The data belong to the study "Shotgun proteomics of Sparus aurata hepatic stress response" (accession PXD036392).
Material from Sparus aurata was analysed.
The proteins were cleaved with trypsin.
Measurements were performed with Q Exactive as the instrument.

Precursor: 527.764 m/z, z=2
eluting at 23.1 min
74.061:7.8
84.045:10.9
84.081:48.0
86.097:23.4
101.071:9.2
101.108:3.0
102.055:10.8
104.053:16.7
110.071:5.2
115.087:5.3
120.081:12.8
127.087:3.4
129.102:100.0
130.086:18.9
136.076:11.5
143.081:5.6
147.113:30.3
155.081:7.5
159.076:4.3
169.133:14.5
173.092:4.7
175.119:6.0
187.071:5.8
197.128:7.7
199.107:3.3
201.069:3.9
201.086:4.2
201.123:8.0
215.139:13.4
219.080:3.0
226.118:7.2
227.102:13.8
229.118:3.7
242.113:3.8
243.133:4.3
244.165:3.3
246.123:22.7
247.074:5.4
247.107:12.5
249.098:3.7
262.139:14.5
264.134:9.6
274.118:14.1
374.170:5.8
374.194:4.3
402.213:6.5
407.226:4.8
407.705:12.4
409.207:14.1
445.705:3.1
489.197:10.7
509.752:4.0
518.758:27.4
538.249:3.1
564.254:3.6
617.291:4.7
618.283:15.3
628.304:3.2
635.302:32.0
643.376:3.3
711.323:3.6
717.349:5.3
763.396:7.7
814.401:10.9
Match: QYKPEFDK
Match probability: 0.99
PTMs: none; Formula: C49H71N11O15; Intensity explained: 58%; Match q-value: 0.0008; Protein match: isocitrate dehydrogenase (NADP(+)) (IDH2, A0A671WT70); Taxon: Sparus aurata; Order taken from the database: Q1-Y2
Peaks accounted for: 147.11 y1 +K, 262.14 y2 +D, 409.21 y3 +F, 538.25 y4 +E, 635.30 y5 +P, 763.40 y6 +K, 129.10 y1-H2O, 130.09 y1-NH3, 617.29 y5-H2O, 274.12 b2-H2O, 402.21 b3-H2O, 628.30 b5-H2O, 445.71 b7-H2O^2, 101.07 a1, 264.13 a2, 518.76 parent-H2O^2, 374.17 int(PEF), 489.20 int(PEFD), 84.05 Imm-E-H2O, 84.08 Imm-K-NH3, 101.11 Imm-K, 102.06 Imm-E, 120.08 Imm-F, 136.08 Imm-Y